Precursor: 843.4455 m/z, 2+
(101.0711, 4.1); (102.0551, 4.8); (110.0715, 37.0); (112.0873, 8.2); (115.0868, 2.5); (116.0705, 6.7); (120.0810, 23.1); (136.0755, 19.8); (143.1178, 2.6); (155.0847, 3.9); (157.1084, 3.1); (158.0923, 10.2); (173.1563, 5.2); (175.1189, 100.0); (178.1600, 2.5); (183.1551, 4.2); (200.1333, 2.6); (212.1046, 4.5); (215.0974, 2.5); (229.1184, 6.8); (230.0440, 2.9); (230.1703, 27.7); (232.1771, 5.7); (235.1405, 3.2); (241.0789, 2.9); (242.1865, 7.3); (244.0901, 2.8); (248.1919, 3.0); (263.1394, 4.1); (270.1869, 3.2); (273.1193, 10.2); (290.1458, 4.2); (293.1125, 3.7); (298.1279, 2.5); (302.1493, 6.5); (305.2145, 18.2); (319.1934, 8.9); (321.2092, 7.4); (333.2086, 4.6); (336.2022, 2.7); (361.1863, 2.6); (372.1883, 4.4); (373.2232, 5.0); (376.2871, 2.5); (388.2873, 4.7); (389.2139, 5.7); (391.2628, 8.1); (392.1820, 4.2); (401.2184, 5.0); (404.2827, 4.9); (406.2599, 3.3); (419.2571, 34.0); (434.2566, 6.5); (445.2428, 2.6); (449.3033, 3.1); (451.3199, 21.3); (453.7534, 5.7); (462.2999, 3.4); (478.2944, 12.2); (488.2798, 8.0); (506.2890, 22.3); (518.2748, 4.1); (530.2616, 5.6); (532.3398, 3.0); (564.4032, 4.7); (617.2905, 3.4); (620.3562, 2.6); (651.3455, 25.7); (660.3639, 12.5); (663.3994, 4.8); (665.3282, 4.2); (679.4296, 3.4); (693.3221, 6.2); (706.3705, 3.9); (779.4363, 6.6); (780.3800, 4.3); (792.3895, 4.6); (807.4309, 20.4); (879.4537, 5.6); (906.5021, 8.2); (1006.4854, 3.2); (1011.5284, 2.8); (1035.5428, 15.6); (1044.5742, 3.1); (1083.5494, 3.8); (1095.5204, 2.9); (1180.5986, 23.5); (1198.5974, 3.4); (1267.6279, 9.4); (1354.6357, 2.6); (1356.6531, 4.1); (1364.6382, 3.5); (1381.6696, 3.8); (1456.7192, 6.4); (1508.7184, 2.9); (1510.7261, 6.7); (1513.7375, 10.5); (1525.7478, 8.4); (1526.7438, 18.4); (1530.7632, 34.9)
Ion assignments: y1 +R 175.1189 | y2 +D 290.1458 | y3 +V 389.2139 | y4 +V 488.2798 | y5 +Y 651.3455 | y7 +VE 879.4537 | y9 +GF 1083.5494 | y10 +P 1180.5986 | y11 +S 1267.6279 | b1 +(+304.21)-N 419.2571 | b2 +S 506.2890 | b4 +PG 660.3639 | b5 +F 807.4309 | b6 +V 906.5021 | b7 +E 1035.5428 | b8 +Y 1198.5974 | y1-H2O 157.1084 | y1-NH3 158.0923 | y2-NH3 273.1193 | y3-NH3 372.1883 | a1 391.2628 | a2 478.2944 | a5 779.4363 | internal-VE 229.1184 | internal-YV 263.1394 | internal-EY 293.1125 | internal-PGF 302.1493 | internal-VEY 392.1820 | internal-PGFV 401.2184 | internal-PGFVE 530.2616 | internal-PGFVEY 693.3221 | Imm-E 102.0551 | Imm-R-NH3 112.0873 | Imm-F 120.0810 | Imm-Y 136.0755 | whole tag 305.2145
Top hit: (+304.21)-NSPGFVEYVVDR (near certain)
Bonds covered: 11 of 11 | Protein's organism: Homo sapiens | Cleavage: one end was not made by the enzyme | Order taken from the database: none

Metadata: Organism: Homo sapiens. The sample: strain: HepaRG. Proteins were proteolysed with trypsin.